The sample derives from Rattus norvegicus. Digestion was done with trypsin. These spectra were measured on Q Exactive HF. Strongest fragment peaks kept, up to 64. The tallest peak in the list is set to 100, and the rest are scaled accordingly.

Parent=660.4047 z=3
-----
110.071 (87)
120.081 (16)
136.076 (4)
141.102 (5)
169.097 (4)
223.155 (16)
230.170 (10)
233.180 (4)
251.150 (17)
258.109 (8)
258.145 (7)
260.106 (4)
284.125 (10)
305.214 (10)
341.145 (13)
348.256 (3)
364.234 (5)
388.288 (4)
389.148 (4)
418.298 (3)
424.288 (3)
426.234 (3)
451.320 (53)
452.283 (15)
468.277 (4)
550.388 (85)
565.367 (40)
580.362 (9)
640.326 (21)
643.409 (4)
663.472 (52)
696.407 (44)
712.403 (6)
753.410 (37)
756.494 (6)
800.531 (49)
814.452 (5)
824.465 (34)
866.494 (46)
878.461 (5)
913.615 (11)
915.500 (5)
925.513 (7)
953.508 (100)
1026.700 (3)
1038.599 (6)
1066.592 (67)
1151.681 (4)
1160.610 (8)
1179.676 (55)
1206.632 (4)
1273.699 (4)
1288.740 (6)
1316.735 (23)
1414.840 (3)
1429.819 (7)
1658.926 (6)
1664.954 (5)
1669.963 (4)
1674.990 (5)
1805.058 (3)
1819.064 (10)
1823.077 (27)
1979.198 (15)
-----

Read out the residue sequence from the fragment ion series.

The precursor is at m/z 660.4047, its charge is 3+, and its neutral mass is 1978.192 Da.

y series read C-terminus first; origin at water plus a proton (19.018):
y1 451.320: +432.302 = K(+304.21)
y2 550.388: +99.068 = V
y3 663.472: +113.084 = L/I
y4 800.531: +137.059 = H
y5 913.615: +113.084 = L/I
y6 1026.700: +113.085 = L/I
y? 1414.840: +388.140 = an unresolved gap
From the end of the y ladder to the whole peptide (MH+): 564.36 = tentatively F + L/I, after taking off the terminal +304.21, order unknown

Stepping through the b ions from the N-terminus, beginning from a proton (1.007):
b1 452.283: +451.276 = F with the terminal +304.21
b2 565.367: +113.084 = L/I
b3 696.407: +131.040 = M
b4 824.465: +128.058 = Q
b5 953.508: +129.043 = E
b6 1066.592: +113.084 = L/I
b7 1179.676: +113.084 = L/I
b8 1316.735: +137.059 = H
b9 1429.819: +113.084 = L/I
Going from the last b ion to the whole peptide (MH+ minus water): 531.37 = tentatively K(+304.21) + V, order unknown

Calculated mass 1978.193 Da; matched peptide [TMTpro]-FIMQELLHIVK[TMTpro]. The mass differences alone cannot distinguish L from I.

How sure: 99%
Fragment ions: H immonium (110.071); F immonium (120.081); int(LH-28) (223.155); int(LH) (251.150); int(QE) (258.109); int(MQ) (260.106); intact tag (305.214); int(LLH) (364.234); int(MQE) (389.148); a1 (424.288); y1 (451.320); b1 (452.283); y2 (550.388); b2 (565.367); y3 (663.472); b3 (696.407); y4 (800.531); b4 (824.465); y5 (913.615); a5 (925.513); b5 (953.508); y6 (1026.700); a6 (1038.599); b6 (1066.592); a7 (1151.681); b7 (1179.676); a8 (1288.740); b8 (1316.735); y9 (1414.840); b9 (1429.819); precursor (1979.198)